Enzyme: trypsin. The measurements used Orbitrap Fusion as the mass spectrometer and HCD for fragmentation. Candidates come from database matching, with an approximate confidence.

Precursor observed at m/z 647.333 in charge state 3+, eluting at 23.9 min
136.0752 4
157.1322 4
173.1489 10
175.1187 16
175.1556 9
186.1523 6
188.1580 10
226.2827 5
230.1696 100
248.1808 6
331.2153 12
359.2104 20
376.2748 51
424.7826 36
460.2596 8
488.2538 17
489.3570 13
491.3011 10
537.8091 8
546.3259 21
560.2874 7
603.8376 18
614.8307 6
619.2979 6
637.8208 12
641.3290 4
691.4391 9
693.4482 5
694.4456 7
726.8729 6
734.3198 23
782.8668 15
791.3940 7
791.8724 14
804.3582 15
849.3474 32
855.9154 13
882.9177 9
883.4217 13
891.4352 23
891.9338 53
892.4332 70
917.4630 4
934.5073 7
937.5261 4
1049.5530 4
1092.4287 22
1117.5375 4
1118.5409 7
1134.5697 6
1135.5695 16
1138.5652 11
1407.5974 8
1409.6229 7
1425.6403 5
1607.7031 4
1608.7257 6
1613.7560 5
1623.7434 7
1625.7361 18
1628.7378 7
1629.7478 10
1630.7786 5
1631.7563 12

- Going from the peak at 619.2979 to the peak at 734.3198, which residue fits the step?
  The difference is 115.0219, which corresponds to aspartate (D), residue mass 115.0269.

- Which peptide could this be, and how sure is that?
  [TMT6plex]-EEMDDQDK[TMT6plex]DK[TMT6plex] (very strong)

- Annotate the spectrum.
  - 230.1696: tag ion
- 331.2153: a1
- 359.2104: b1
- 376.2748: y1
- 424.7826: y3^2
- 460.2596: a2
- 488.2538: b2
- 491.3011: y2
- 537.8091: y5-NH3^2
- 546.3259: y5^2
- 603.8376: y6^2
- 619.2979: b3
- 641.3290: parent-H2O^3
- 726.8729: y8^2
- 734.3198: b4
- 782.8668: b9^2
- 791.3940: y9^2
- 849.3474: b5
- 1092.4287: b7

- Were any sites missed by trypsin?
  1 missed: after K8.

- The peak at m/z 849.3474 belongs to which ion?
  m/z 849.3474 is labelled b5, which refers to the first 5 residues (EEMDD), charge 1+.